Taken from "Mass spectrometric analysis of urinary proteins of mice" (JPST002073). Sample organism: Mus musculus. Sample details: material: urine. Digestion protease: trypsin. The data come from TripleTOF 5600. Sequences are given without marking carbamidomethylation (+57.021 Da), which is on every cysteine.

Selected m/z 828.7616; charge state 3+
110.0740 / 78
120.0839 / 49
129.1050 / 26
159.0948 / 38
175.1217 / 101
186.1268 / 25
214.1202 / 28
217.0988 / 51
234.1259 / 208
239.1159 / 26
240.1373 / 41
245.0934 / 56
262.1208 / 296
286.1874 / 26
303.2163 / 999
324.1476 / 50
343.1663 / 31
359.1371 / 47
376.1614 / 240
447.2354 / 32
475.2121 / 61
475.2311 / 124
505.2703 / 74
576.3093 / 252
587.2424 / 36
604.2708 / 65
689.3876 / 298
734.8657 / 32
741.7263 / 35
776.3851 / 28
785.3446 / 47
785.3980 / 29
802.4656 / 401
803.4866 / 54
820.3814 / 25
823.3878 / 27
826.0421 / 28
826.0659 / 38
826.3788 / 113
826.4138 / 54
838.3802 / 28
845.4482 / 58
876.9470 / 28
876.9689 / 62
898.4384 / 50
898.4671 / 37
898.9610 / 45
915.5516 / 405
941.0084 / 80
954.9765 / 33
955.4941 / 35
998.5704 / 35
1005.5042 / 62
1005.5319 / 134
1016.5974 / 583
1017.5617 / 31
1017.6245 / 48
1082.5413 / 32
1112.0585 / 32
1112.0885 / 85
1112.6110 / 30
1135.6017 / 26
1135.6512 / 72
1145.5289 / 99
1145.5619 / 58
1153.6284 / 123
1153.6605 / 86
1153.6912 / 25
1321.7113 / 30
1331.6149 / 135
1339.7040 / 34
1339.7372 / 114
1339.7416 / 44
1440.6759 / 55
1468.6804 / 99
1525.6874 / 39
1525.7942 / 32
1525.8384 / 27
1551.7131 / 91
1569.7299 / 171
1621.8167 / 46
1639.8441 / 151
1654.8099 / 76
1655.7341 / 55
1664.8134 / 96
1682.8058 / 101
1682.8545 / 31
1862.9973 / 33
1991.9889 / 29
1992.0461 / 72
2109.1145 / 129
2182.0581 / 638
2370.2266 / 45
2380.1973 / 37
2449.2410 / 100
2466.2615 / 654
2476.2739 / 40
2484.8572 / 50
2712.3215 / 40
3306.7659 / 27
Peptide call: NFNVEKINGEWHTIILASDKR
Conf.: 0.99
Formula: C111H174N32O33 | Calculated monoisotopic mass: 2483.2921 Da | Precursor mass error: -11.7 ppm | Matched intensity: 71% | Bonds covered: 18 of 20 | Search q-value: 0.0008 | Residues the ladder does not order: G9-E10, S18-D19
Peaks accounted for: 110.0740 is immonium H, 175.1217 is y1, 234.1259 is a2, 245.0934 is b2-NH3, 262.1208 is b2, 286.1874 is y2-NH3, 303.2163 is y2, 359.1371 is b3-NH3, 376.1614 is b3, 447.2354 is a4, 475.2311 is b4, 505.2703 is y4, 576.3093 is y5, 587.2424 is b5-NH3, 604.2708 is b5, 689.3876 is y6, 734.8657 is b12++, 741.7263 is y19+++, 776.3851 is b13-H2O++, 802.4656 is y7, 845.4482 is b7, 876.9689 is y15++, 898.4671 is b15++, 898.9610 is b15++ isotope, 915.5516 is y8, 941.0084 is y16++, 954.9765 is b16++, 1005.5319 is y17++, 1016.5974 is y9, 1082.5413 is b19-H2O++, 1112.0885 is y19++, 1135.6512 is y10-H2O, 1145.5619 is b10, 1153.6605 is y10, 1321.7113 is y11-H2O, 1331.6149 is b11, 1339.7416 is y11, 1468.6804 is b12, 1525.7942 is y13, 1551.7131 is b13-H2O, 1569.7299 is b13, 1621.8167 is y14-H2O, 1639.8441 is y14, 1664.8134 is b14-H2O, 1682.8058 is b14, 1862.9973 is y16-H2O, 1992.0461 is y17-H2O, 2109.1145 is y18, 2182.0581 is b19, 2370.2266 is y20